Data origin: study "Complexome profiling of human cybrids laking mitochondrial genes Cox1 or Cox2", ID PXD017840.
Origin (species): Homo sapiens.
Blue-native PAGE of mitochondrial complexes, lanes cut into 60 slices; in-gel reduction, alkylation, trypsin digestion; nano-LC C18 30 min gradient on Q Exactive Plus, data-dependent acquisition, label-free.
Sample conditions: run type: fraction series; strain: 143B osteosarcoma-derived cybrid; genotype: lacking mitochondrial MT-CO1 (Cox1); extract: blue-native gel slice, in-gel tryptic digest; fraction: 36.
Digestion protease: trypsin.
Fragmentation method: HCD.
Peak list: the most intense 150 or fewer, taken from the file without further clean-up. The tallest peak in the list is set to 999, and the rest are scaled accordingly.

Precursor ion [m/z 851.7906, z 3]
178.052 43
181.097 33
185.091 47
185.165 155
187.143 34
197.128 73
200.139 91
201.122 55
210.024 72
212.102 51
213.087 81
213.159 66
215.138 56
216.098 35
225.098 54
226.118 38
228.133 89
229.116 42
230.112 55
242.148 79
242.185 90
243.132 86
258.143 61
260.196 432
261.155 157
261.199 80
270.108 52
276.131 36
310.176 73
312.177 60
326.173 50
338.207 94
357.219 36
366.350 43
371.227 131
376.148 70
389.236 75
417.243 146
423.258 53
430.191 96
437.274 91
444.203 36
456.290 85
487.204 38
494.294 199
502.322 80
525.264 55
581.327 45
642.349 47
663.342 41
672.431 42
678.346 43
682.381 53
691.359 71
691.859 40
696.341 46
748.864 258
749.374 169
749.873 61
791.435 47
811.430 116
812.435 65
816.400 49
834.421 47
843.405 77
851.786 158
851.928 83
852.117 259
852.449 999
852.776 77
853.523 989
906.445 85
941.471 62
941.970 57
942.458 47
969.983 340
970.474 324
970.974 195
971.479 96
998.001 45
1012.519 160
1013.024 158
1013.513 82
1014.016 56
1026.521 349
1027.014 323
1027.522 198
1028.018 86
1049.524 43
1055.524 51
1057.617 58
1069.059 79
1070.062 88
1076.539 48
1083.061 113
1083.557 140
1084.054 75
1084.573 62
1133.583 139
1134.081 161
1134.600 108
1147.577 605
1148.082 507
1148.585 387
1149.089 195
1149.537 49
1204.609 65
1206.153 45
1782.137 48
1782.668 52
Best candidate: IVSRPEELRED(+57.02)DVGTGAGLLEIK (prob. 0.40); else IVSRPEELRE(+57.02)DDVGTGAGLLEIK (prob. 0.30)
The peaks do not settle the modification site.
Observed mass: 2552.350 Da
Peak assignments, taking the likeliest candidate:
260.196  y2
389.236  y3
502.322  y4
672.431  y6
1057.617  y11
1049.524  y19++
213.159  b2
456.290  b4
682.381  b6
811.430  b7
691.359  b11++
748.864  b12++
941.471  b17++
969.983  b18++
1026.521  b19++
1083.061  b20++
1147.577  b21++
242.185  y2-H2O
371.227  y3-H2O
185.165  a2
851.786  p+++
212.102  internal TGA-H2O
216.098  internal GTG
230.112  internal TGA
242.148  internal AGL
258.143  internal VGT
261.199  y2 isotope
691.859  b11++ isotope
812.435  b7 isotope
852.117  p+++ isotope
941.970  b17++ isotope
1027.014  b19++ isotope
1027.522  b19++ 2nd isotope
1028.018  b19++ 3rd isotope
1083.557  b20++ isotope
1084.054  b20++ 2nd isotope
1148.082  b21++ isotope
1148.585  b21++ 2nd isotope
1149.089  b21++ 3rd isotope